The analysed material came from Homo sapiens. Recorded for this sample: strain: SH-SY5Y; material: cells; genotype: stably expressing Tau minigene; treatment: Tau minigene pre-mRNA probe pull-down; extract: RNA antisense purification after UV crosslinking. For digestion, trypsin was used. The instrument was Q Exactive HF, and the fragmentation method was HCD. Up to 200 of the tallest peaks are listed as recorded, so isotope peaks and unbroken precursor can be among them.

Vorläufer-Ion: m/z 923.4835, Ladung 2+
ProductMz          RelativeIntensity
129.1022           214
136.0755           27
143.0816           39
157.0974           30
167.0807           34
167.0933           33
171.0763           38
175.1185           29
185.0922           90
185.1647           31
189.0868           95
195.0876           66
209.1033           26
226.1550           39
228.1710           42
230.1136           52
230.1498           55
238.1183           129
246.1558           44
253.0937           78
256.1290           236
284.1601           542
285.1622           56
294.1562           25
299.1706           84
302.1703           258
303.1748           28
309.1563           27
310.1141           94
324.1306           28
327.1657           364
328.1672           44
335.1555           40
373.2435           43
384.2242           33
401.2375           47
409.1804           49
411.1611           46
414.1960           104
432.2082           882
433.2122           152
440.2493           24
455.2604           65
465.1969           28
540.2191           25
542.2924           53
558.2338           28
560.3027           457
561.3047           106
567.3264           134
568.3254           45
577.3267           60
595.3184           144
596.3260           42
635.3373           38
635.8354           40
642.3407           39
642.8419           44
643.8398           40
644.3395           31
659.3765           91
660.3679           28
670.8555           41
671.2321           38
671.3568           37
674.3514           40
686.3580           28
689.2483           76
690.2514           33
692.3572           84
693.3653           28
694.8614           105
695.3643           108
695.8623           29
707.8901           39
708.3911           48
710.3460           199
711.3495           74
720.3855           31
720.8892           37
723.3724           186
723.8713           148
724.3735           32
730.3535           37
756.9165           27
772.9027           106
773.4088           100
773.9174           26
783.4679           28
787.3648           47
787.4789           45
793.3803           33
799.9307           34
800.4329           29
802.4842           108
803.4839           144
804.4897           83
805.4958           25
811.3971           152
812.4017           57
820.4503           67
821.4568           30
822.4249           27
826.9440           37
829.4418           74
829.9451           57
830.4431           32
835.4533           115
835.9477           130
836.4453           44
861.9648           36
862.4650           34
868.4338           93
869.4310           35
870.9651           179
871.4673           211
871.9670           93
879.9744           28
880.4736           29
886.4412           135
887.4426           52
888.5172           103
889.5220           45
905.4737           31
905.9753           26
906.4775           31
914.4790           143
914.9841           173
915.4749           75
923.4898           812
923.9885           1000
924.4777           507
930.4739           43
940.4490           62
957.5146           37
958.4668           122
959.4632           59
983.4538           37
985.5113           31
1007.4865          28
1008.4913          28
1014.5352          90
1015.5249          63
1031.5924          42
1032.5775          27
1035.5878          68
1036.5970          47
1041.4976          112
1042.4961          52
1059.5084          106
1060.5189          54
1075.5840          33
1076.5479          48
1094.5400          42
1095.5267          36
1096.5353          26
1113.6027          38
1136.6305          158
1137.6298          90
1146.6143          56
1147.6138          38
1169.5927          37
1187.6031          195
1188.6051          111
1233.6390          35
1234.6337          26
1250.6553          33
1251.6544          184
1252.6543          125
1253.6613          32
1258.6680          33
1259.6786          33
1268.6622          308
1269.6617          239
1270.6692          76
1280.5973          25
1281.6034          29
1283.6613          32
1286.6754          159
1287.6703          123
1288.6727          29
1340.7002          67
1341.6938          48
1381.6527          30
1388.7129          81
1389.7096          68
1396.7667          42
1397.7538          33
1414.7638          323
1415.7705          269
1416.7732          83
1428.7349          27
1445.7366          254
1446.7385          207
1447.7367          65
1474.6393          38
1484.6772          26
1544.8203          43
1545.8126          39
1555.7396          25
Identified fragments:
335.1555  y4
432.2082  y5 +P
560.3027  y6 +K
659.3765  y7 +V
888.5172  y9 +TK
1035.5878  y10 +F
1136.6305  y11 +T
1251.6544  y12 +D
1388.7129  y13 +H
694.8614  y13^2+
1445.7366  y14 +G
723.3724  y14^2+
1544.8203  y15 +V
772.9027  y15^2+
829.4418  y16^2+ +L
879.9744  y17^2+ +T
189.0868  b2 +ST
302.1703  b3 +L
401.2375  b4 +V
595.3184  b6 +GH
710.3460  b7 +D
811.3971  b8 +T
958.4668  b9 +F
1059.5084  b10 +T
1187.6031  b11 +K
1286.6754  b12 +V
1414.7638  b13 +K
707.8901  b13^2+
799.9307  b15^2+ +PS
835.4533  b16^2+ +A
870.9651  b17^2+ +A
230.1136  y3-18
414.1960  y5-18
542.2924  y6-18
642.3407  y7-17
1233.6390  y12-18
820.4503  y16-18^2+
871.4673  y17-17^2+
171.0763  b2-18
284.1601  b3-18
440.2493  b5-18
793.3803  b8-18
940.4490  b9-18
1041.4976  b10-18
1169.5927  b11-18
1268.6622  b12-18
1396.7667  b13-18
826.9440  b16-17^2+
861.9648  b17-18^2+
373.2435  a4
567.3264  a6
914.4790  parent-18^2+
923.4898  parent^2+
129.1022  internal-VG-28
143.0816  internal-AA
157.0974  internal-VG
167.0807  internal-PS-18
167.0933  internal-GH-28
185.0922  internal-PS
195.0876  internal-GH
226.1550  internal-KP
228.1710  internal-KV
230.1498  internal-TK
238.1183  internal-PSA-18
253.0937  internal-HD
256.1290  internal-PSA
294.1562  internal-VGH
310.1141  internal-GHD
327.1657  internal-PSAA
384.2242  internal-KPSA
409.1804  internal-VGHD
411.1611  internal-GHDT
465.1969  internal-DTFT
285.1622  b3-18 isotope
303.1748  b3 isotope
328.1672  internal-PSAA isotope
433.2122  y5 isotope
561.3047  y6 isotope
568.3254  a6 isotope
596.3260  b6 isotope
695.3643  y13^2+ isotope
695.8623  y13^2+ 2nd isotope
708.3911  b13^2+ isotope
711.3495  b7 isotope
723.8713  y14^2+ isotope
724.3735  y14^2+ 2nd isotope
773.4088  y15^2+ isotope
773.9174  y15^2+ 2nd isotope
800.4329  b15^2+ isotope
812.4017  b8 isotope
829.9451  y16^2+ isotope
830.4431  y16^2+ 2nd isotope
835.9477  b16^2+ isotope
836.4453  b16^2+ 2nd isotope
862.4650  b17-18^2+ isotope
871.9670  y17-17^2+ isotope
880.4736  y17^2+ isotope
889.5220  y9 isotope
914.9841  parent-18^2+ isotope
923.9885  parent^2+ isotope
959.4632  b9 isotope
1036.5970  y10 isotope
1042.4961  b10-18 isotope
1060.5189  b10 isotope
1137.6298  y11 isotope
1188.6051  b11 isotope
1234.6337  y12-18 isotope
1252.6543  y12 isotope
1253.6613  y12 2nd isotope
1269.6617  b12-18 isotope
1270.6692  b12-18 2nd isotope
1287.6703  b12 isotope
1288.6727  b12 2nd isotope
1389.7096  y13 isotope
1415.7705  b13 isotope
1416.7732  b13 2nd isotope
1446.7385  y14 isotope
1447.7367  y14 2nd isotope
1545.8126  y15 isotope
Sequence: STLVGHDTFTKVKPSAAS (90%)
Error: -5.8 ppm | Protein: Streptavidin (P22629) | Taxon: Streptomyces avidinii | Residues whose order the peaks leave open: none